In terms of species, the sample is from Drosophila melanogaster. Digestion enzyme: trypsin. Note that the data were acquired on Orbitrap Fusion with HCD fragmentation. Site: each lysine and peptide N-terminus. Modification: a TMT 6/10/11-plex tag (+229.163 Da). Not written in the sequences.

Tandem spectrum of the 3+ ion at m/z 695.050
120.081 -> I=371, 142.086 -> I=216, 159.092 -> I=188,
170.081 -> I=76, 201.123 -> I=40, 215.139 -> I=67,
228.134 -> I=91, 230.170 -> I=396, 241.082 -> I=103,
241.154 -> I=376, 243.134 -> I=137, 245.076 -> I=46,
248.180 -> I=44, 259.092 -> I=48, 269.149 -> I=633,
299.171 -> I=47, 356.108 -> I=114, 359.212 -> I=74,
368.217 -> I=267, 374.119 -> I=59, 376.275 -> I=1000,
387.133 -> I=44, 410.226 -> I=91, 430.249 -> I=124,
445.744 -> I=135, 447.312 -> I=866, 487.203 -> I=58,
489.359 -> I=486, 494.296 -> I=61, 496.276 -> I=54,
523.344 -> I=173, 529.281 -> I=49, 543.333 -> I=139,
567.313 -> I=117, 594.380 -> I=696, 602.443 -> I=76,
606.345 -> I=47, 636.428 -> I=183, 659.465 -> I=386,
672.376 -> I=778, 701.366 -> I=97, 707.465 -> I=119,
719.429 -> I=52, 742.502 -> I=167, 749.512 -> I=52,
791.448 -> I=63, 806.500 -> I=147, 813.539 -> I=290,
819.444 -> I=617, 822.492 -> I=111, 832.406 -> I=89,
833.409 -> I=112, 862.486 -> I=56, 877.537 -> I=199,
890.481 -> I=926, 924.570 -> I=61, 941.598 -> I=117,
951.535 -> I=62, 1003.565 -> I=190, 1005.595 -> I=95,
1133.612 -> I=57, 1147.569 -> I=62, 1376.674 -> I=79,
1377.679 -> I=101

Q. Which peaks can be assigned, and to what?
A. immonium F at 120.081 | internal LE-CO at 215.139 | tag ion at 230.170 | internal EE-H2O at 241.082 | internal LE at 243.134 | internal ED at 245.076 | internal EE at 259.092 | internal EED-H2O at 356.108 | b1 at 359.212 | internal EED at 374.119 | y1 at 376.275 | b2 at 430.249 | y2 at 447.312 | internal LEED at 487.203 | b3 at 543.333 | y3 at 594.380 | b4 at 672.376 | y4 at 707.465 | a5 at 791.448 | b5 at 819.444 | y5 at 822.492 | a6 at 862.486 | b6 at 890.481 | y6 at 951.535 | b7 at 1003.565 | b10 at 1376.674 | b10 isotope at 1377.679

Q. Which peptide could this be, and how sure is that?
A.
* EALEFALEEDLFAK - 99%

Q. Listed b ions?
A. b1, b2, b3, b4, b5, b6, b7 and b10.

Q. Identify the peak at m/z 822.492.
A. m/z 822.492 is identified as y5, representing the last 5 residues (DLFAK), charge 1+.

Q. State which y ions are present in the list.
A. y1, y2, y3, y4, y5 and y6.